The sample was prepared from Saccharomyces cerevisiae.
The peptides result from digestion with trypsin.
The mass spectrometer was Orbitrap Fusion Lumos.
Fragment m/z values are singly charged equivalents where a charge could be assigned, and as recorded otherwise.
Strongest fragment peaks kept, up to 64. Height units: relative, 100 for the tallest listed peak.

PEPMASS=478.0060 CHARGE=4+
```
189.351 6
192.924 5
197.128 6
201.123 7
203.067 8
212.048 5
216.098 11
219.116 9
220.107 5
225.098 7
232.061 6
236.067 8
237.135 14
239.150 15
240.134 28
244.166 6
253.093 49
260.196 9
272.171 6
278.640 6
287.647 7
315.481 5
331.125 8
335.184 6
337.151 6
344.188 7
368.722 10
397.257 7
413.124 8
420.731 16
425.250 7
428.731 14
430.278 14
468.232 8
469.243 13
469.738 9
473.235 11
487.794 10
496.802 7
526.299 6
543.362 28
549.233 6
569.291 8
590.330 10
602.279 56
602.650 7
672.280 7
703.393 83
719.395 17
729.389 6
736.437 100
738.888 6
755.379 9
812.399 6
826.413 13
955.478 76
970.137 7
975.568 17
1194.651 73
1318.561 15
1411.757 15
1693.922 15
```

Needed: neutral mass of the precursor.
1907.995 Da, the result of (m/z minus 1.00728) times 4.

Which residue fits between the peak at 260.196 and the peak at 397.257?
The interval measures 137.061 and matches histidine (H), residue mass 137.059.

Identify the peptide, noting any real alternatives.
SQKEEISDQKPIEHIK (prob. 0.99)

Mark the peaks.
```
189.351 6 [?]
192.924 5 [?]
197.128 6 [?]
201.123 7 [?]
203.067 8 [?]
212.048 5 [?]
216.098 11 [b2+]
219.116 9 [?]
220.107 5 [?]
225.098 7 [?]
232.061 6 [?]
236.067 8 [?]
237.135 14 [?]
239.150 15 [?]
240.134 28 [?]
244.166 6 [?]
253.093 49 [?]
260.196 9 [y2+]
272.171 6 [?]
278.640 6 [?]
287.647 7 [?]
315.481 5 [?]
331.125 8 [internal SDQ]
335.184 6 [?]
337.151 6 [?]
344.188 7 [?]
368.722 10 [y6++]
397.257 7 [y3+]
413.124 8 [?]
420.731 16 [?]
425.250 7 [?]
428.731 14 [?]
430.278 14 [?]
468.232 8 [?]
469.243 13 [internal DQKP]
469.738 9 [?]
473.235 11 [b4+]
487.794 10 [y8-H2O++]
496.802 7 [y8++]
526.299 6 [y4+]
543.362 28 [?]
549.233 6 [?]
569.291 8 [?]
590.330 10 [internal PIEHI]
602.279 56 [b5+]
602.650 7 [?]
672.280 7 [?]
703.393 83 [?]
719.395 17 [?]
729.389 6 [?]
736.437 100 [y6+]
738.888 6 [?]
755.379 9 [?]
812.399 6 [?]
826.413 13 [?]
955.478 76 [?]
970.137 7 [?]
975.568 17 [y8-NH3+]
1194.651 73 [y10+]
1318.561 15 [?]
1411.757 15 [?]
1693.922 15 [y14+]
```

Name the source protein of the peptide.
SWI/SNF complex subunit SWI3 (SWI3, P32591), residues 639 to 654.